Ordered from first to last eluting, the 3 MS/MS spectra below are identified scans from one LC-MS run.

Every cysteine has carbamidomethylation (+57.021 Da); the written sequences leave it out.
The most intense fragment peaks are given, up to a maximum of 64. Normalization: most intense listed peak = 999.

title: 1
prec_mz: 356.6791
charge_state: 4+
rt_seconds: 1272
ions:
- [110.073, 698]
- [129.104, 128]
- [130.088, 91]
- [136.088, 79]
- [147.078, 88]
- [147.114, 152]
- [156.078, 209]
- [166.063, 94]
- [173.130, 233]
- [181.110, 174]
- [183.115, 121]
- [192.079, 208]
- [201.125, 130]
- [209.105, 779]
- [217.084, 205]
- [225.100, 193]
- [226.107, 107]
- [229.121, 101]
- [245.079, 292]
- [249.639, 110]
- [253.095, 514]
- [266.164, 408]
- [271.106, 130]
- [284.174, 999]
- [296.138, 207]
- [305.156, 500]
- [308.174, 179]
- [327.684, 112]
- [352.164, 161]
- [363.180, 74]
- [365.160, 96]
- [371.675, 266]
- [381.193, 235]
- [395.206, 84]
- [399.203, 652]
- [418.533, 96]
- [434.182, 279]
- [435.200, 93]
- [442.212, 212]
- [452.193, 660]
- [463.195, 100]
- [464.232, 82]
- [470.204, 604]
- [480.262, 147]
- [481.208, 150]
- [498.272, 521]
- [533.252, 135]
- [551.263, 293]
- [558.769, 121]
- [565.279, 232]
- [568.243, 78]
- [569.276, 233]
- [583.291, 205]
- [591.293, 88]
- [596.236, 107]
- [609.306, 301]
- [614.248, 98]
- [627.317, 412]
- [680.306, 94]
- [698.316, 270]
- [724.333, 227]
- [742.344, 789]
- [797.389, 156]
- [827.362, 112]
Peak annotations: 147.114: y1 +K | 284.174: y2 +H | 399.203: y3 +D | 498.272: y4 +V | 249.639: y4^2 | 627.317: y5 +E | 742.344: y6 +D | 371.675: y6^2 | 558.769: y10^2 | 418.533: y11^3 +H | 442.212: y12^3 +A | 308.174: b3 +VAH | 395.206: b4 +S | 569.276: b6 +SS | 797.389: b8 +LD | 129.104: y1-H2O | 130.088: y1-NH3 | 266.164: y2-H2O | 381.193: y3-H2O | 480.262: y4-H2O | 609.306: y5-H2O | 305.156: y5-H2O^2 | 724.333: y6-H2O | 464.232: b5-H2O | 551.263: b6-H2O | 173.130: SL-CO internal | 181.110: AH-CO internal | 183.115: SL-H2O internal | 201.125: SL internal | 209.105: AH internal | 217.084: DE-CO internal | 225.100: HS internal | 229.121: LD internal | 245.079: DE internal | 253.095: DH internal | 296.138: AHS internal | 352.164: VDH internal | 481.208: EVDH internal | 110.073: immonium H
Candidates:
* VAHSSSLDEVDHK (prob. 99%)
Chemical formula: C59H94N18O23
Bond coverage: 11 of 12
Protein match: Stromal interaction molecule 2 (STIM2, Q9P246)
Residues whose order the peaks leave open: none

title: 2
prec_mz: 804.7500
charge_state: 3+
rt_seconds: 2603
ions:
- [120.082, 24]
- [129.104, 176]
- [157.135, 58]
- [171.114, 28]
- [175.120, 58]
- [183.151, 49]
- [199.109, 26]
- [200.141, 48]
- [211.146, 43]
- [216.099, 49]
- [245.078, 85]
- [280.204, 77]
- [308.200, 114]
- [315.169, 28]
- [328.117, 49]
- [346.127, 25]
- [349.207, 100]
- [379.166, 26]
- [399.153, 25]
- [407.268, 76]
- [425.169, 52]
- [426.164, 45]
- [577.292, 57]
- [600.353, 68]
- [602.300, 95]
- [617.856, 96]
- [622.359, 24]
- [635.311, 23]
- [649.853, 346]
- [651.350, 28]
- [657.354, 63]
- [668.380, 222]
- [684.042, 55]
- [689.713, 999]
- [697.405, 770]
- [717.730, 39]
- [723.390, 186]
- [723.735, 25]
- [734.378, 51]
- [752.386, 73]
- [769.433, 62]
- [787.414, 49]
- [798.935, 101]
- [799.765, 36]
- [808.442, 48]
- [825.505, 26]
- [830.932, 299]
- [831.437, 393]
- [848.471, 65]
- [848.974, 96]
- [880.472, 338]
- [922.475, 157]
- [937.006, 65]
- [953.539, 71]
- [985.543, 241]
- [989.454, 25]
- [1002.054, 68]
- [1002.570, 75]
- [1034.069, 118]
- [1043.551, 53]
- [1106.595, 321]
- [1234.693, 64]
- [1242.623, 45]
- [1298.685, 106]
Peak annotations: 175.120: y1 +R | 600.353: y6 | 697.405: y7 +P | 349.207: y7^2 | 825.505: y8 +K | 1043.551: y10 +M(ox)A | 1298.685: y13 +PGT | 649.853: y13^2 | 723.390: y14^2 +F | 787.414: y15^2 +Q | 830.932: y16^2 +S | 880.472: y17^2 +V | 937.006: y18^2 +I | 985.543: y19^2 +P | 1034.069: y20^2 +P | 689.713: y20^3 | 245.078: b2 +ED | 346.127: b3 +T | 752.386: b7 | 1234.693: y13-CH4SO | 617.856: y13-CH4SO^2 | 798.935: y16-CH4SO^2 | 848.471: y17-CH4SO^2 | 953.539: y19-CH4SO^2 | 328.117: b3-H2O | 425.169: b4-H2O | 635.311: b6-H2O | 734.378: b7-H2O | 171.114: TP-CO internal | 183.151: PI-CO internal | 199.109: TP internal | 200.141: AK internal | 211.146: PI internal | 216.099: SQ internal | 308.200: PPI internal | 315.169: VSQ internal | 407.268: PPIV internal | 602.300: PGTM(ox)AK internal | 622.359: PPIVSQ internal | 120.082: immonium F | 831.437: y16^2 M+1 | 848.974: y17-CH4SO^2 M+1
Candidates:
* EDTPPIVSQFPGTM(ox)AKPPGSLAR (prob. 99%)
Chemical formula: C106H170N28O34S
Bond coverage: 14 of 22
Protein match: Stromal interaction molecule 2 (STIM2, Q9P246)
Residues whose order the peaks leave open: E1-D2, P11-T13, M14-A15, P18-A22

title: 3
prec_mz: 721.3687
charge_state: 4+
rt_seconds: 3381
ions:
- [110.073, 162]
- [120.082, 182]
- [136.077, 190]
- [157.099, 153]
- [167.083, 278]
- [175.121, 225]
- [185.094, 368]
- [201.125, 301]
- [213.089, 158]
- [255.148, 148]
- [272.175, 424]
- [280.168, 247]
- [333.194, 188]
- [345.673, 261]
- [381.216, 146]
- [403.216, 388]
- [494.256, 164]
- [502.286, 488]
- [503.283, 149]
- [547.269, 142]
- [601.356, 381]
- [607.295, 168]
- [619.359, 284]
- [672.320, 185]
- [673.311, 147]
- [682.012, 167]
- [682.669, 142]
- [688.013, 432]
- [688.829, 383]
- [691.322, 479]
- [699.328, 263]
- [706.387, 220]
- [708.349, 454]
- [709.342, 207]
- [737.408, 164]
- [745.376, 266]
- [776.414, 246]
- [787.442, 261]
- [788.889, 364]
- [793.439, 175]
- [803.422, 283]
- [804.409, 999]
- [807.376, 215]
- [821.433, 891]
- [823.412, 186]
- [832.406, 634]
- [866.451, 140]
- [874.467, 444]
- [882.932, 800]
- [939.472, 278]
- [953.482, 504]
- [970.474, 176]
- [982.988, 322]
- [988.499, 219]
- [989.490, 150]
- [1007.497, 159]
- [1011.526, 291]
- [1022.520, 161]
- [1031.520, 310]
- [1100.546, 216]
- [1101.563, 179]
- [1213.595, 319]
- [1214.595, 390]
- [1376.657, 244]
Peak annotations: 175.121: y1 +R | 272.175: y2 +P | 403.216: y3 +M | 502.286: y4 +V | 601.356: y5 +V | 787.442: y6 +W | 874.467: y7 +S | 1011.526: y8 +H | 1213.595: y10 +SD | 607.295: y10^2 | 1376.657: y11 +Y | 688.829: y11^2 | 745.376: y12^2 +L | 788.889: y13^2 +S | 832.406: y14^2 +S | 882.932: y15^2 +T | 939.472: y16^2 +L | 982.988: y17^2 +S | 1031.520: y18^2 +P | 688.013: y18^3 | 708.349: b7 | 821.433: b8 +L | 255.148: y2-NH3 | 823.412: y14-H2O^2 | 1022.520: y18-H2O^2 | 547.269: b5-NH3 | 691.322: b7-NH3 | 345.673: b7-H2O^2 | 803.422: b8-H2O | 804.409: b8-NH3 | 988.499: b10-NH3 | 494.256: b10-H2O^2 | 793.439: a8 | 157.099: PS-CO internal | 167.083: PS-H2O internal | 185.094: PS internal | 201.125: SL internal | 110.073: immonium H | 136.077: immonium Y | 1214.595: y10 M+1
Candidates:
* QIAHNSGLPSLTSSLYSDHSWVVMPR (prob. 99%)
Chemical formula: C127H196N36O39S
Bond coverage: 18 of 25
Protein match: Stromal interaction molecule 2 (STIM2, Q9P246)
Residues whose order the peaks leave open: Q1-G7, S17-D18

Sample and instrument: Organism: Homo sapiens. MS/MS fragmentation: HCD.